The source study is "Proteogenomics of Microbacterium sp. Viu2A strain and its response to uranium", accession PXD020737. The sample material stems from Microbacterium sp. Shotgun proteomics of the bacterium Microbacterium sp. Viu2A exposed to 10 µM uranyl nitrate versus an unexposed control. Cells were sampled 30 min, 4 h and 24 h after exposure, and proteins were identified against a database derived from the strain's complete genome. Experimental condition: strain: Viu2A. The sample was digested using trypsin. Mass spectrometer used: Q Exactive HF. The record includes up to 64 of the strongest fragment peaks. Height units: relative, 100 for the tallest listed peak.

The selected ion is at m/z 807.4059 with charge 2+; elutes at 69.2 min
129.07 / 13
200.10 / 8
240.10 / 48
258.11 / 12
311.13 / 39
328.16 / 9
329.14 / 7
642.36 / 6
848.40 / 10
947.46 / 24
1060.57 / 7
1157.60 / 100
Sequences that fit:
1) EQAQPLVDEVTDAAK | 0.90
Modifications: none | Mass error: +1.7 ppm | Intensity explained: 91% | Bonds covered: 5 of 14 | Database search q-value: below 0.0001 | Protein: DUF3618 domain-containing protein (MLI01_31990, A0A4Y4BD85) | Position in protein: 120-134 | Observed mass: 1612.797 Da
Explained peaks:
y8+ 848.40
y9+ 947.46
y11+ 1157.60
b2+ 258.11
b3+ 329.14
b2-H2O+ 240.10
b3-H2O+ 311.13
int. QA 200.10
int. QAQ 328.16